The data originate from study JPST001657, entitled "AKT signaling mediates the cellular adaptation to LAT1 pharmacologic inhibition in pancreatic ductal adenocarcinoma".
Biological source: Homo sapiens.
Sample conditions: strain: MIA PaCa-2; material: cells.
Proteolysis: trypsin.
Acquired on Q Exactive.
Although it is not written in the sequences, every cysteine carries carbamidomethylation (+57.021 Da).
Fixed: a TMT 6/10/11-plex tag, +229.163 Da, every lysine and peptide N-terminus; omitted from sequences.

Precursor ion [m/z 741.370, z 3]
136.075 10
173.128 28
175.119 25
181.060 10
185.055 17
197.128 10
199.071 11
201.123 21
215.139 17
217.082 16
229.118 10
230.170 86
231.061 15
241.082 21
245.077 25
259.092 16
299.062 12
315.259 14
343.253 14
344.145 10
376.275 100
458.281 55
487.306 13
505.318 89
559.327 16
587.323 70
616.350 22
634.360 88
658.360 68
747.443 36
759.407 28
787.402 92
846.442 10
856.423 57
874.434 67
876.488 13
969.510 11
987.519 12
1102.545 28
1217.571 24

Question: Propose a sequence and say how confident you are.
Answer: IDEAESLN[Deamidated]DEELEEK [98%]

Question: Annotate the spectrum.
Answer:
| m/z | ion |
|---|---|
| 173.13 | int. SL-CO |
| 199.07 | int. ES-H2O |
| 201.12 | int. SL |
| 217.08 | int. ES |
| 229.12 | int. LN[Deamidated] |
| 230.17 | cleaved tag |
| 231.06 | int. N[Deamidated]D |
| 241.08 | int. EE-H2O |
| 245.08 | int. DE |
| 259.09 | int. EE |
| 315.26 | a_1 |
| 343.25 | b_1 |
| 344.15 | int. LN[Deamidated]D |
| 376.28 | y_1 |
| 458.28 | b_2 |
| 487.31 | y_2-H2O |
| 505.32 | y_2 |
| 559.33 | a_3 |
| 587.32 | b_3 |
| 616.35 | y_3-H2O |
| 634.36 | y_3 |
| 658.36 | b_4 |
| 747.44 | y_4 |
| 759.41 | a_5 |
| 787.40 | b_5 |
| 846.44 | a_6 |
| 856.42 | b_6-H2O |
| 874.43 | b_6 |
| 876.49 | y_5 |
| 969.51 | b_7-H2O |
| 987.52 | b_7 |
| 1102.55 | b_8 |
| 1217.57 | b_9 |